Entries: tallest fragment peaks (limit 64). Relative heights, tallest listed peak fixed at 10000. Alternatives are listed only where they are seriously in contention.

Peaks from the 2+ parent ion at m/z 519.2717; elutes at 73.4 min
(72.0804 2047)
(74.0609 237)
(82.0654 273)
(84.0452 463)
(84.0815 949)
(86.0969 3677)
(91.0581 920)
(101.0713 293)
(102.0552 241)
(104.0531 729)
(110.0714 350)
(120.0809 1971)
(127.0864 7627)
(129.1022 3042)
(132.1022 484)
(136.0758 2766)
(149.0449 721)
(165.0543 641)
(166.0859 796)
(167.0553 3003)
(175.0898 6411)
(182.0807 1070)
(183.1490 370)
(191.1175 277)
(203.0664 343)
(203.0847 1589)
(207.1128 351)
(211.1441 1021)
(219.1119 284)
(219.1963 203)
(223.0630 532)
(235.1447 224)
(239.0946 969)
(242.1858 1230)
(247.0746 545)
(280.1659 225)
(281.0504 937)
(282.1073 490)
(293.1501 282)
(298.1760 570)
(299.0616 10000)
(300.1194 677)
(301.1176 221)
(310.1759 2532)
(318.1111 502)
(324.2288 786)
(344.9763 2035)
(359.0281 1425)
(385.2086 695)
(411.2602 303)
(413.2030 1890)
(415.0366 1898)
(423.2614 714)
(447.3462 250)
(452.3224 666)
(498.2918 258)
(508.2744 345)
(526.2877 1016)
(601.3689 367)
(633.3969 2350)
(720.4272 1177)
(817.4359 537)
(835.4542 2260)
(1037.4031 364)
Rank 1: AMDSPLLKY, firm, 99%
PTMs: none
Calculated mass: 1036.5263 Da
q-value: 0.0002
Source protein: Alpha-soluble NSF attachment protein (NAPA, P54920)
Protein's organism: Homo sapiens
Order not shown by the fragments: A1-M2, P5-L6
Fragment assignments: imm(K-NH3) (84.0815), imm(L/I) (86.0969), imm(M) (104.0531), imm(Y) (136.0758), a2 (175.0898), y1 (182.0807), b2 (203.0847), SPL-H2O internal (280.1659), DSP-H2O internal (282.1073), y2-NH3 (293.1501), SPL internal (298.1760), DSP internal (300.1194), y2 (310.1759), b3 (318.1111), PLL internal (324.2288), SPLL internal (411.2602), DSPL internal (413.2030), y3 (423.2614), PLLK internal (452.3224), y5 (633.3969), y6 (720.4272), y7 (835.4542)

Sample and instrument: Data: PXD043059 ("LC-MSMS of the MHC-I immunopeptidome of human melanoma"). The biological material was derived from Homo sapiens. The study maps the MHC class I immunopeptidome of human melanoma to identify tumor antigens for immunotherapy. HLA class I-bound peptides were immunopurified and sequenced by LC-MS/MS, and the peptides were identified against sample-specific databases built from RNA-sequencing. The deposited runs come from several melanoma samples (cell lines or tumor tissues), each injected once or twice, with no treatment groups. Recorded for this sample: extract: MHC class I immunoprecipitated peptides. The workflow contained no protease digestion step. The mass spectrometer used for acquisition was orbitrap.